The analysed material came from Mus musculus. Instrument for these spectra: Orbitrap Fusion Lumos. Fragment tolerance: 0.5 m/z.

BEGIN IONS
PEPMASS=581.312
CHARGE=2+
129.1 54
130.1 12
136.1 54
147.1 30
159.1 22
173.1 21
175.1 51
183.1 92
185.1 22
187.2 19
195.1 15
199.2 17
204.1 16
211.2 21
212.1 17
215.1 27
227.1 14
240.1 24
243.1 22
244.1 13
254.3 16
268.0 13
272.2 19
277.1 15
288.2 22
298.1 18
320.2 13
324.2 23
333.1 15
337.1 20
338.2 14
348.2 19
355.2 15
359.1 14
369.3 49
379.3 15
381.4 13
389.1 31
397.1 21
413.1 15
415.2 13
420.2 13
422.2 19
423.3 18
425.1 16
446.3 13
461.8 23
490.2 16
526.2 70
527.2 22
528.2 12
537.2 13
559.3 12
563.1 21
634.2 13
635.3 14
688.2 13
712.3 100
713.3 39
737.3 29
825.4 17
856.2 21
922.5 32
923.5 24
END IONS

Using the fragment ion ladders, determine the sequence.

The 2+ precursor ion, m/z 581.312, has neutral mass 1160.609 Da.

y-ion series, C-terminus onward, starting at 19.018 (water plus a proton):
y1 175.1: +156.1 = R
y2 288.2: +113.1 = L/I
y3 389.1: +100.9 = T
y4 526.2: +137.1 = H
y5 712.3: +186.1 = W
y6 825.4: +113.1 = L/I
y7 922.5: +97.1 = P
Last y -> MH+ (whole peptide): 239.1 = a gap, not read here

b ions, from the N-terminus, starting at a proton (1.007):
b? 240.1: +239.1 = a gap, not read here
b? 337.1: +97.0 = P

Result: [239.1 Da]PLWHTLR, incomplete where a mass is shown. Read L as L or I.

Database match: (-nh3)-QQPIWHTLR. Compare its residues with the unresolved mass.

239.1 Da is (-nh3)-QQ, whose residues add up to 239.091.
Total: 1160.609 Da calculated, 1160.609 Da from the precursor.

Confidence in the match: almost certain, 99%
Fragment annotation:
| m/z | ion |
|---|---|
| 175.1 | y1 |
| 288.2 | y2 |
| 389.1 | y3 |
| 526.2 | y4 |
| 712.3 | y5 |
| 825.4 | y6 |
| 922.5 | y7 |
| 461.8 | y7(2+) |
| 240.1 | b2 |
| 337.1 | b3 |
| 320.2 | b3-NH3 |
| 159.1 | imm. W |
| 527.2 | y4 M+1 |
| 713.3 | y5 M+1 |
| 923.5 | y7 M+1 |